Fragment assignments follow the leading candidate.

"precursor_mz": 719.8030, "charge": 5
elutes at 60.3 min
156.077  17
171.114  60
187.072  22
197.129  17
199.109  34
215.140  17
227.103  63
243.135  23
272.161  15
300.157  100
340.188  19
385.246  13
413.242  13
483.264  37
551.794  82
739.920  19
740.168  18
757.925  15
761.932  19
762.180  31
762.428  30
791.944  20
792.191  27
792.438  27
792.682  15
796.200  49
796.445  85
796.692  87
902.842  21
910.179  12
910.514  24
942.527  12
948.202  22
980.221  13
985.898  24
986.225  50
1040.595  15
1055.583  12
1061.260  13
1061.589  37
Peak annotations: 156.08 is y1; 551.79 is y8^2+; 910.18 is y22^3+; 948.20 is y23^3+; 985.90 is y24^3+; 1061.26 is y26^3+; 171.11 is b2; 300.16 is b3; 413.24 is b4; 272.16 is a3; 385.25 is a4; 340.19 is internal ELP; 910.51 is y22^3+ M+1; 986.23 is y24^3+ M+1; 1061.59 is y26^3+ M+1
Suggested sequence: LGELPEINGKLVKSIFRVVFHDRRLQYTEH isolated at M+1
Assignment confidence: high, 85%
Close rivals: none found
Share of listed intensity explained: 41%
Bond coverage: 8 of 29
Protein match: Alpha-globin transcription factor CP2 (TFCP2, Q12800)
Organism: Homo sapiens
Observed mass: 3593.979 Da (M+1 peak)
Order not shown by the fragments: L1-G2, P5-E6, G9-D22, R23-E29

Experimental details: The sample was sourced from Homo sapiens. Fragmentation | HCD.